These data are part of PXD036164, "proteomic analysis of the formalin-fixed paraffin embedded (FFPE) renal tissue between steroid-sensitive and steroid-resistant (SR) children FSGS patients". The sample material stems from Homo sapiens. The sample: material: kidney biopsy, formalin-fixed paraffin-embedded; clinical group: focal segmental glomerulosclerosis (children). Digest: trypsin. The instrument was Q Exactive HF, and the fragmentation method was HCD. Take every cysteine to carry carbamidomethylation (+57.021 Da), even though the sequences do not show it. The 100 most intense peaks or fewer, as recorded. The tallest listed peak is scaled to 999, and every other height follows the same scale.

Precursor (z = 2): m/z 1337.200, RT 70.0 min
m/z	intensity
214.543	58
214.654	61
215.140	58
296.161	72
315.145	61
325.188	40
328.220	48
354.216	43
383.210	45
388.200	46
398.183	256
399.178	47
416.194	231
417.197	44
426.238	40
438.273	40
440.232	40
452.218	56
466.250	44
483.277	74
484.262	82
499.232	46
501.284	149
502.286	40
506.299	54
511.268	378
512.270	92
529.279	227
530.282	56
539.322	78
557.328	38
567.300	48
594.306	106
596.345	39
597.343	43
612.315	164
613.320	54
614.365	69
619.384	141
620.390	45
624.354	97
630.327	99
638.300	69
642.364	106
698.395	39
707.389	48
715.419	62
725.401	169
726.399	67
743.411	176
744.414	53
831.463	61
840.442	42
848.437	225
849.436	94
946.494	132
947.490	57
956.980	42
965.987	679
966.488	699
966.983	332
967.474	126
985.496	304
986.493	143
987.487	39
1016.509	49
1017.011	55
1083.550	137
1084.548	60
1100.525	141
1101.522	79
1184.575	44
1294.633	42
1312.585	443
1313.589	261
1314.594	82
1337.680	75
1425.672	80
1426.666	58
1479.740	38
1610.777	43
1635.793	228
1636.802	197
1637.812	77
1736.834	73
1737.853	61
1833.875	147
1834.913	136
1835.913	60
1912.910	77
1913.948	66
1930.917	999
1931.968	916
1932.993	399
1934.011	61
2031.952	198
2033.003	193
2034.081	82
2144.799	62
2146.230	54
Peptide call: AGWTIITPPTPIIPDDHPLWMSSK (0.99)
Mods: none
Monoisotopic mass: 2672.3672 Da
Share of listed intensity explained: 51%
Bonds covered: 12 of 23
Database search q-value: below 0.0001
Protein match: Glycine amidinotransferase, mitochondrial (GATM, P50440)
Organism: Homo sapiens
Observed mass: 2672.385 Da
Peak identities: 215.140 is TI internal, 296.161 is TPP internal, 315.145 is b3, 388.200 is a4, 398.183 is b4-H2O, 416.194 is b4, 417.197 is b4 iso1, 452.218 is y4, 501.284 is a5, 502.286 is a5 iso1, 506.299 is PPTPI internal, 511.268 is b5-H2O, 512.270 is b5-H2O iso1, 529.279 is b5, 530.282 is b5 iso1, 614.365 is a6, 619.384 is PPTPII internal, 620.390 is PPTPII internal iso1, 624.354 is b6-H2O, 638.300 is y5, 642.364 is b6, 715.419 is a7, 725.401 is b7-H2O, 726.399 is b7-H2O iso1, 743.411 is b7, 744.414 is b7 iso1, 848.437 is y7, 849.436 is y7 iso1, 956.980 is y17-H2O^2, 965.987 is y17^2, 966.488 is y17^2 iso1, 966.983 is y17^2 iso2, 985.496 is y8, 986.493 is y8 iso1, 1016.509 is y18^2, 1017.011 is y18^2 iso1, 1100.525 is y9, 1101.522 is y9 iso1, 1312.585 is y11, 1313.589 is y11 iso1, 1314.594 is y11 iso2, 1425.672 is y12, 1426.666 is y12 iso1, 1913.948 is y17-NH3